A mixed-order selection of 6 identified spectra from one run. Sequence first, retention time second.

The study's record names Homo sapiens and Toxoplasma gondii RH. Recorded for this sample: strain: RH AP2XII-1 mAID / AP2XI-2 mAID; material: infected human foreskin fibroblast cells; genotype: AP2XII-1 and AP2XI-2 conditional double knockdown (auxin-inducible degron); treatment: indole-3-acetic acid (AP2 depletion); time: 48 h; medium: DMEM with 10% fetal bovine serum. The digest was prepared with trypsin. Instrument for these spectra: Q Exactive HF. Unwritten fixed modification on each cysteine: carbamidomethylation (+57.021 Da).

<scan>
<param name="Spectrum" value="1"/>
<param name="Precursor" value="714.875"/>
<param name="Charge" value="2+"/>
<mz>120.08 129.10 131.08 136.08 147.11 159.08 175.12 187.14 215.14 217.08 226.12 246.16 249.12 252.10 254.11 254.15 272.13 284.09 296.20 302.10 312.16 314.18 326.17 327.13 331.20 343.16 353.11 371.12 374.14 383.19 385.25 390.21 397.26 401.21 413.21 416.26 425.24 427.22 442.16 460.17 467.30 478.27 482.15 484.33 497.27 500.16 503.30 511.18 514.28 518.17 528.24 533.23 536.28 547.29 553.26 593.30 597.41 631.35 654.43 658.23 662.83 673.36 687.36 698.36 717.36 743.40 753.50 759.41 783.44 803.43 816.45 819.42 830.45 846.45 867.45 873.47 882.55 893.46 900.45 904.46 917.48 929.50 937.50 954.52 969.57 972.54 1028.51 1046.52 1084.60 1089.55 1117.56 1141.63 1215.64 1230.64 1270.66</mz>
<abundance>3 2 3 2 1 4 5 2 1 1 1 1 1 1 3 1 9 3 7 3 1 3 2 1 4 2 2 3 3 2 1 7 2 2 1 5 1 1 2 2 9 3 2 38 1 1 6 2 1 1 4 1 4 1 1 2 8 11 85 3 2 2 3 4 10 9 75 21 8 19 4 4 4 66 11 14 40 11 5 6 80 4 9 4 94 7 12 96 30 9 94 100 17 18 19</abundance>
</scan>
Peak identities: 175.12 -> y1, 484.33 -> y4, 597.41 -> y5, 654.43 -> y6, 753.50 -> y7, 882.55 -> y8, 969.57 -> y9, 1084.60 -> y10, 1141.63 -> y11, 1270.66 -> y12, 159.08 -> b2, 460.17 -> b5, 467.30 -> y4-NH3, 327.13 -> b4-H2O, 442.16 -> b5-H2O, 658.23 -> b7-H2O, 131.08 -> a2, 217.08 -> int(SE), 284.09 -> int(EGD-H2O), 302.10 -> int(EGD)
Best candidate: SAEGDSEVGLPVIR [99%]
Retention time: 96.6 min

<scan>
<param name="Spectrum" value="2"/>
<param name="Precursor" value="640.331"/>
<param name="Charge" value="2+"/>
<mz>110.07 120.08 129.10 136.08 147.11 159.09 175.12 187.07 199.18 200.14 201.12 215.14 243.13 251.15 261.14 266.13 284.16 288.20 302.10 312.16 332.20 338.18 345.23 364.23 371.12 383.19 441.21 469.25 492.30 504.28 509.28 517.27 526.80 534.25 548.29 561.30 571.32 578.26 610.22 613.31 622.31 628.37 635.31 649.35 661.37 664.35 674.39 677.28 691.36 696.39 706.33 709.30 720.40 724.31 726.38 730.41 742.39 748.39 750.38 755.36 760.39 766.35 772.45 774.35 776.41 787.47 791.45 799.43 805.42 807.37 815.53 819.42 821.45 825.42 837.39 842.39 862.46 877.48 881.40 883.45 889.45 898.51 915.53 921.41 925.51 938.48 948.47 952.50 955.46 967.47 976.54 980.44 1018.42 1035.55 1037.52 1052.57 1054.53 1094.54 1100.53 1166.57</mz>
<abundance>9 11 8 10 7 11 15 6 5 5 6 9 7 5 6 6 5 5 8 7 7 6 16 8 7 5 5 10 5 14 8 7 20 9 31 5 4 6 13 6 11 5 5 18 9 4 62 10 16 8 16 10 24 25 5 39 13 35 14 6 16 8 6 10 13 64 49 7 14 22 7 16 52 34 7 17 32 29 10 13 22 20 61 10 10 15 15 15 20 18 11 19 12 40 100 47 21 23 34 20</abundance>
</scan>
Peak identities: 175.12 -> y1, 504.28 -> y4, 674.39 -> y6, 821.45 -> y7, 1037.52 -> y9, 1166.57 -> y10, 243.13 -> b2, 312.16 -> b3-H2O, 215.14 -> a2, 120.08 -> Imm-F
Best candidate: LESEFGITIDR [99%]
Retention time: 115.2 min

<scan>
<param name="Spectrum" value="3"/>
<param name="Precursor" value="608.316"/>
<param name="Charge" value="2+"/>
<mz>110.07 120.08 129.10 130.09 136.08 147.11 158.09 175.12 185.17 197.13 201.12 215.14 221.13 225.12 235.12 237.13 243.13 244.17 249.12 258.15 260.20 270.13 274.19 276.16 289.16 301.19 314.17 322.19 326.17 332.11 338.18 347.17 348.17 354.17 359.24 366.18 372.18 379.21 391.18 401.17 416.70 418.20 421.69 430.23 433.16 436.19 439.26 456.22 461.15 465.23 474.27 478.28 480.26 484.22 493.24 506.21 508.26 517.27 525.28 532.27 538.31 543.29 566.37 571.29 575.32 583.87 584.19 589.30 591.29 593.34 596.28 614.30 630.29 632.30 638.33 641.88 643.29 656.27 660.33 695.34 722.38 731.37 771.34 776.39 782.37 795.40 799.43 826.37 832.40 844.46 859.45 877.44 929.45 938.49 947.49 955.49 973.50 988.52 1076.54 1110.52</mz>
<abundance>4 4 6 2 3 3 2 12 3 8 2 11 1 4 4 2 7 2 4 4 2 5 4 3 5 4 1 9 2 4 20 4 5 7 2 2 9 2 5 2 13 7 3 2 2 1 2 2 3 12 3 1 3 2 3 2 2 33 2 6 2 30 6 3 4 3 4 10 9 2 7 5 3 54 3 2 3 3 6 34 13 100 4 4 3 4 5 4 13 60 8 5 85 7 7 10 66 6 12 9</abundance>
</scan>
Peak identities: 175.12 -> y1, 289.16 -> y3, 418.20 -> y4, 517.27 -> y5, 632.30 -> y6, 731.37 -> y7, 844.46 -> y8, 973.50 -> y9, 243.13 -> b2, 372.18 -> b3, 158.09 -> y1-NH3, 955.49 -> y9-H2O, 225.12 -> b2-H2O, 354.17 -> b3-H2O, 215.14 -> a2, 314.17 -> int(VDV)
Best candidate: ELEIVDVEGGR [99%]
Retention time: 87.3 min

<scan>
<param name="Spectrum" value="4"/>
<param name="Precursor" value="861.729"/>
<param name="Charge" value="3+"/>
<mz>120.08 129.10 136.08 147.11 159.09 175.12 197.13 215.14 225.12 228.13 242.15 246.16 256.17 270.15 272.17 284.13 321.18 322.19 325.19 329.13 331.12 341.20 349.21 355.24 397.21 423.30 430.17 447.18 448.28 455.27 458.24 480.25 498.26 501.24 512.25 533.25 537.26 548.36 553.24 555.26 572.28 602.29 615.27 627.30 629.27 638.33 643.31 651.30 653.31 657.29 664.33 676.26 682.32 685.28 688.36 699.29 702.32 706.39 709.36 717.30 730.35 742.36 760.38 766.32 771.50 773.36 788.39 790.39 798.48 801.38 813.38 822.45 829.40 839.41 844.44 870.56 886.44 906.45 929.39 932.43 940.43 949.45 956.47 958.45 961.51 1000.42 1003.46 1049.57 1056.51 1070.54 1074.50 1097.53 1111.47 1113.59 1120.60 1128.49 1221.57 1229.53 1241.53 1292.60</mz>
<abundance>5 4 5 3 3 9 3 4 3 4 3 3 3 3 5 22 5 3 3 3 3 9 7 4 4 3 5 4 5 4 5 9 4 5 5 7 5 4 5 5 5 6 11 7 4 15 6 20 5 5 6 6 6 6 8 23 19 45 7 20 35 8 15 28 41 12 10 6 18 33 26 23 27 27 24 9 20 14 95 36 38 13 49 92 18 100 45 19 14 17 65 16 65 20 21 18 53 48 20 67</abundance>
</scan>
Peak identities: 147.11 -> y1, 321.18 -> y3, 537.26 -> y5, 651.30 -> y6, 766.32 -> y7, 929.39 -> y8, 1000.42 -> y9, 1128.49 -> y10, 1229.53 -> y11, 615.27 -> y11++, 813.38 -> y15++, 329.13 -> b3, 430.17 -> b4, 717.30 -> b6, 958.45 -> b8, 129.10 -> y1-H2O, 1111.47 -> y10-NH3, 699.29 -> b6-H2O, 940.43 -> b8-H2O, 284.13 -> int(PAD), 331.12 -> int(DNT), 397.21 -> int(PADL), 498.26 -> int(PADLT), 136.08 -> Imm-Y
Best candidate: CPATWTLQPADLTQAYDNTDSSK [99%]
Retention time: 169.2 min

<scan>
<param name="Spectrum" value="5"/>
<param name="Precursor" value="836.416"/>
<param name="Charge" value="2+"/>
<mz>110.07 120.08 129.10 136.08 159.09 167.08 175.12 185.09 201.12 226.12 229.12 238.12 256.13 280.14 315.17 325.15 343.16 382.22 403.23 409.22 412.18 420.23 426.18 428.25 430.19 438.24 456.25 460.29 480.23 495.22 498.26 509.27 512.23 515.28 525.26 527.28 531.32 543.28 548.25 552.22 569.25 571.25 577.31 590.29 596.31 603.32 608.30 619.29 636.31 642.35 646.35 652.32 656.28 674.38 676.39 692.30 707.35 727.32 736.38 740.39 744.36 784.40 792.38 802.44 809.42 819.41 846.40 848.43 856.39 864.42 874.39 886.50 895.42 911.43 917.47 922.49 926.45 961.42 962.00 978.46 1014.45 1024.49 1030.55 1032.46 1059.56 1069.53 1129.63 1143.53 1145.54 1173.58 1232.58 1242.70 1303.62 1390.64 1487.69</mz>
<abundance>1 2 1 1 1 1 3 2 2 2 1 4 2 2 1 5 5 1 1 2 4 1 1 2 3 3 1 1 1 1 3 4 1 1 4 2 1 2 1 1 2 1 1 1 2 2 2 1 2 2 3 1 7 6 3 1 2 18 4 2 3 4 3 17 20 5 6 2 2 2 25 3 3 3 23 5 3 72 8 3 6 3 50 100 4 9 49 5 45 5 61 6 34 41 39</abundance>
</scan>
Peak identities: 175.12 -> y1, 409.22 -> y3, 569.25 -> y4, 656.28 -> y5, 727.32 -> y6, 874.39 -> y7, 961.42 -> y8, 1032.46 -> y9, 1145.54 -> y10, 1232.58 -> y11, 1303.62 -> y12, 1390.64 -> y13, 1487.69 -> y14, 744.36 -> y14++, 527.28 -> b6, 552.22 -> y4-NH3, 856.39 -> y7-H2O, 1014.45 -> y9-H2O, 792.38 -> y15-NH3++, 509.27 -> b6-H2O, 167.08 -> int(PS-H2O), 185.09 -> int(PS), 201.12 -> int(SL), 238.12 -> int(PSA-H2O), 256.13 -> int(PSA), 343.16 -> int(PSAS), 456.25 -> int(PSASL), 120.08 -> Imm-F
Best candidate: ALPSASLASFASCSFR [99%]
Retention time: 185.5 min

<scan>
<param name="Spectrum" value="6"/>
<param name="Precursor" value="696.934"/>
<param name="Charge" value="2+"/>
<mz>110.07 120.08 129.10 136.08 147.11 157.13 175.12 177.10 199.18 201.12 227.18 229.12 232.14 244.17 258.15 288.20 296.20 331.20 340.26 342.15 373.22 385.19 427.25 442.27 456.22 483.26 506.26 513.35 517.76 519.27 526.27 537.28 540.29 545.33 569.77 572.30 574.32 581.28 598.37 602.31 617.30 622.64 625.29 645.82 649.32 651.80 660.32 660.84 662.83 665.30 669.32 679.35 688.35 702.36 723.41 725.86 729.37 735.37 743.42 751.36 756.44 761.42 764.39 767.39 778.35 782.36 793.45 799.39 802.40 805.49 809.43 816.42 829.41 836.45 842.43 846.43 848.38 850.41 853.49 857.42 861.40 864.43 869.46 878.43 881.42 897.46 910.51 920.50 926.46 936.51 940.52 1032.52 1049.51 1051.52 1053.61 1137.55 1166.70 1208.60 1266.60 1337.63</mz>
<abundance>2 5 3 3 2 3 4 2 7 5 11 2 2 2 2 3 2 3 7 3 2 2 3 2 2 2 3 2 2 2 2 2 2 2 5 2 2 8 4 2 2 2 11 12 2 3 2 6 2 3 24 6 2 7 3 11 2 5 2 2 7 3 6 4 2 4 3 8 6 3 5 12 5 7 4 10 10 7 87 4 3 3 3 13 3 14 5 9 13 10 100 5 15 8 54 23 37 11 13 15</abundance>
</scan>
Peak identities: 175.12 -> y1, 442.27 -> y4, 598.37 -> y6, 756.44 -> y8, 853.49 -> y9, 427.25 -> y9++, 940.52 -> y10, 1053.61 -> y11, 1166.70 -> y12, 227.18 -> b2, 340.26 -> b3, 836.45 -> y9-NH3, 199.18 -> a2, 201.12 -> int(IS), 258.15 -> int(TGV), 483.26 -> int(PGTGVA)
Best candidate: LILISPGTGVAPVR [99%]
Retention time: 143.5 min